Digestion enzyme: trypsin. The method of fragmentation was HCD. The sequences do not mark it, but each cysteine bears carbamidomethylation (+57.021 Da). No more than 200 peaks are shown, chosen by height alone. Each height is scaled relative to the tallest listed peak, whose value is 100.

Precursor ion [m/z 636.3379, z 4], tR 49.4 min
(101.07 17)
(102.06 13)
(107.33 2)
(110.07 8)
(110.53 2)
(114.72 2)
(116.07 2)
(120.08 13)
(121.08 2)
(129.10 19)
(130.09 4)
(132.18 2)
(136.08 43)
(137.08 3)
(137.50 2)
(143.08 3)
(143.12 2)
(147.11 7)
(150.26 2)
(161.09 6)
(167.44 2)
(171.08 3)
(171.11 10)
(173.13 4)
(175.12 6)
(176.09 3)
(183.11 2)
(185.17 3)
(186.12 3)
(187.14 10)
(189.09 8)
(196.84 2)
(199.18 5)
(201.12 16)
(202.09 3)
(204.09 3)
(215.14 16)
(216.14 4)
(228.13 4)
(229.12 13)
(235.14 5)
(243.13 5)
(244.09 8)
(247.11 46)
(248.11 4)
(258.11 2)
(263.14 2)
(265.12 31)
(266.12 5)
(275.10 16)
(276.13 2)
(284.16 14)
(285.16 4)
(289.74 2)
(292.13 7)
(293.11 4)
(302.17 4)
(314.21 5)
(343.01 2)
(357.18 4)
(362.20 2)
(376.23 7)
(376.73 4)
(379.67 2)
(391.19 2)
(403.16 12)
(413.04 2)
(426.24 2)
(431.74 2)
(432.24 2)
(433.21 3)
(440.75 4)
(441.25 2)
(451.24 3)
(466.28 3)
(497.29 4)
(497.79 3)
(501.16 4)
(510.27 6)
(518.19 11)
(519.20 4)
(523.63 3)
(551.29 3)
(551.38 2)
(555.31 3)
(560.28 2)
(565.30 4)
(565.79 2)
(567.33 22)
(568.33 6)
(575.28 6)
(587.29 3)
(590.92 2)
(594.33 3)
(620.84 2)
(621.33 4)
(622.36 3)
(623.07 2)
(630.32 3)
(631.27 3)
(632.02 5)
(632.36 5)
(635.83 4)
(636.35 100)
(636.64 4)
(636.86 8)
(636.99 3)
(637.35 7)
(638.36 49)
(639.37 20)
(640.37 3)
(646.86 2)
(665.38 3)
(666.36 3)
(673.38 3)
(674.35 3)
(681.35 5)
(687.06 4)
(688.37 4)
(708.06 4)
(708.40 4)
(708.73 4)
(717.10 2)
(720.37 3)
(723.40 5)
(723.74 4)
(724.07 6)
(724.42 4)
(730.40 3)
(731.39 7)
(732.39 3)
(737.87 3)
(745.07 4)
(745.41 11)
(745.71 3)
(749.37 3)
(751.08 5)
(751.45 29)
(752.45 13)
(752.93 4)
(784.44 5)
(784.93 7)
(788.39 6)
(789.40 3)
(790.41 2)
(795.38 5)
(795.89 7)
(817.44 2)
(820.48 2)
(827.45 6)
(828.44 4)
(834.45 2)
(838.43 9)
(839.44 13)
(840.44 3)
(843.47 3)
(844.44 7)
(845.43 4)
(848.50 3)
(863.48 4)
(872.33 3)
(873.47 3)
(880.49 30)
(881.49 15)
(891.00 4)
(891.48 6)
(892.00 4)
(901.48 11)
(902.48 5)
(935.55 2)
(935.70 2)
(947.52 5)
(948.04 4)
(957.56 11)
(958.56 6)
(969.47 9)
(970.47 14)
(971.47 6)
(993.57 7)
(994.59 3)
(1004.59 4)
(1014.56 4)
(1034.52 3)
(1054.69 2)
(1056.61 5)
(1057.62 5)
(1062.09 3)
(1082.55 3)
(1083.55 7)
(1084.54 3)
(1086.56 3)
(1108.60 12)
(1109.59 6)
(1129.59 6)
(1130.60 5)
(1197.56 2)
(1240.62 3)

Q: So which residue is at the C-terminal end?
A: That is lysine (K).

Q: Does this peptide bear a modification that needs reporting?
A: Yes. On the peptide: oxidation on M10.

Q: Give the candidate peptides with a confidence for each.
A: {"EYQDLLNVKM[Oxidation]ALDIEIATYRK": "99%"}

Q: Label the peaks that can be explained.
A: 101.07 = immonium Q, 102.06 = a1+, 129.10 = y1-H2O+, 130.09 = y1-NH3+, 136.08 = immonium Y, 137.08 = immonium Y M+1, 147.11 = y1+, 201.12 = int. DL-CO, 215.14 = int. IE-CO, 216.14 = int. IE-CO M+1, 228.13 = int. LN, 229.12 = int. DL, 243.13 = int. IE, 244.09 = int. QD, 265.12 = a2+, 266.12 = a2+ M+1, 275.10 = b2-H2O+, 284.16 = y4++, 292.13 = int. YQ, 293.11 = b2+, 357.18 = int. QDL, 376.23 = y6++, 376.73 = y6++ M+1, 403.16 = b3-H2O+, 431.74 = y7-H2O++, 432.24 = y7-H2O++ M+1, 440.75 = y7++, 441.25 = y7++ M+1, 466.28 = y3+, 497.29 = y8++, 497.79 = y8++ M+1, 518.19 = b4-H2O+, 519.20 = b4-H2O+ M+1, 567.33 = y4+, 568.33 = y4+ M+1, 594.33 = y15+++, 621.33 = y5-NH3+, 631.27 = b5-H2O+, 632.02 = y16+++, 632.36 = y16+++ M+1, 638.36 = y5+, 639.37 = y5+ M+1, 640.37 = y5+ M+2, 646.86 = y11++, 708.06 = y18+++, 708.40 = y18+++ M+1, 708.73 = y18+++ M+2, 751.45 = y6+, 752.45 = y6+ M+1, 784.44 = y13++, 863.48 = y7-NH3+, 880.49 = y7+, 881.49 = y7+ M+1, 891.00 = y15++, 947.52 = y16++, 993.57 = y8+, 1086.56 = b9-NH3+, 1108.60 = y9+